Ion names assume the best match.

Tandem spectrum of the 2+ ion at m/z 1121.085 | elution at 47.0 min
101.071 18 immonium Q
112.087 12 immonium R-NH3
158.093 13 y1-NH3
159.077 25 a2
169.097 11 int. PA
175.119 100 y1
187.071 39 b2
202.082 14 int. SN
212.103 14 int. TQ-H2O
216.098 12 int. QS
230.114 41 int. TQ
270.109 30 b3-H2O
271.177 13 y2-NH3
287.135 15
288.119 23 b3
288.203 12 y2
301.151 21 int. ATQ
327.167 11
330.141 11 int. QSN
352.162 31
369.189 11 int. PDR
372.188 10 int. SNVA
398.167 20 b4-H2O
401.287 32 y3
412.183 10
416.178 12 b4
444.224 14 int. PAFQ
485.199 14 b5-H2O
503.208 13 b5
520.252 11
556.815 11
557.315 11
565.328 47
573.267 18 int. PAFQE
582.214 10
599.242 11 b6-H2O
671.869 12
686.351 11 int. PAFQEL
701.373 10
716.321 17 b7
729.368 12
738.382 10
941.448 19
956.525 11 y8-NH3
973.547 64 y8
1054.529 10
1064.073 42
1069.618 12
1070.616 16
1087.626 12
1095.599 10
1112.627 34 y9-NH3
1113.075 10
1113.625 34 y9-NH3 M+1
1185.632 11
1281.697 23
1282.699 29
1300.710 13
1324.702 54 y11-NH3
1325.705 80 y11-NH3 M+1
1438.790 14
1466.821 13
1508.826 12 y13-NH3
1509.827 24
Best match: DATQSNVAIPDRPAFQELIR
Match confidence: fairly high, 90%
Mods: none; Chemical formula: C97H157N29O32; Theoretical neutral mass: 2240.1549 Da; Share of listed intensity explained: 66%; Measured neutral mass: 2240.155 Da; Order taken from the database: D1-A2, N6-V7, A8-R12, P13-E17

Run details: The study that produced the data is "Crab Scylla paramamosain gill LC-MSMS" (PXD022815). The sample was sourced from Scylla paramamosain. enzyme=trypsin. Instrument: Orbitrap Fusion Lumos, HCD.